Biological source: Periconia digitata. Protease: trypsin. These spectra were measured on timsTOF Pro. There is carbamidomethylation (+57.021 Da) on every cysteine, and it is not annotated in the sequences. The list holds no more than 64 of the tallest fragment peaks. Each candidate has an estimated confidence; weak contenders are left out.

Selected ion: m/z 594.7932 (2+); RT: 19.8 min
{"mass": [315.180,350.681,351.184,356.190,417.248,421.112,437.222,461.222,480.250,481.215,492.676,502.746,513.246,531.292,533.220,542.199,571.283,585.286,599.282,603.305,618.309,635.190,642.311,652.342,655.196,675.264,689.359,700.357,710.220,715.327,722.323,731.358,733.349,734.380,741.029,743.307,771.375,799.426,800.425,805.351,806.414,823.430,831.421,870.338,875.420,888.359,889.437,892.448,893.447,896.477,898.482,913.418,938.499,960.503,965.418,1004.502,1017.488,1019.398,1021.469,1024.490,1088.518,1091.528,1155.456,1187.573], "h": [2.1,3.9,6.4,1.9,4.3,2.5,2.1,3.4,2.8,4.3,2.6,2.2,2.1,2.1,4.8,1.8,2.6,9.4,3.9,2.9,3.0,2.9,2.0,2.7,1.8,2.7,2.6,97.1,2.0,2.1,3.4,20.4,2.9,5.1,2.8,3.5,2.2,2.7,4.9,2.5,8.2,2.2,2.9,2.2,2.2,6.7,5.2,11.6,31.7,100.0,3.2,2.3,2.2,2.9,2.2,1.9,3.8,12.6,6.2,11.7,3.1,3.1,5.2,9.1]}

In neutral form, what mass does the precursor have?
First m/z − 1.00728, then × 2: 1187.572 Da.

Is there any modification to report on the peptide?
No modification to report.

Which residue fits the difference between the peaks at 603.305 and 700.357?
The gap is 97.052, which matches proline (P), residue mass 97.053.

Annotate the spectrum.
603.305 y5, 700.357 y6 +P, 350.681 y6(2+), 799.426 y7 +V, 896.477 y8 +P

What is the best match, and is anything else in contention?
YEPVPADEIR (99%)

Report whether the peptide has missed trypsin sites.
Zero.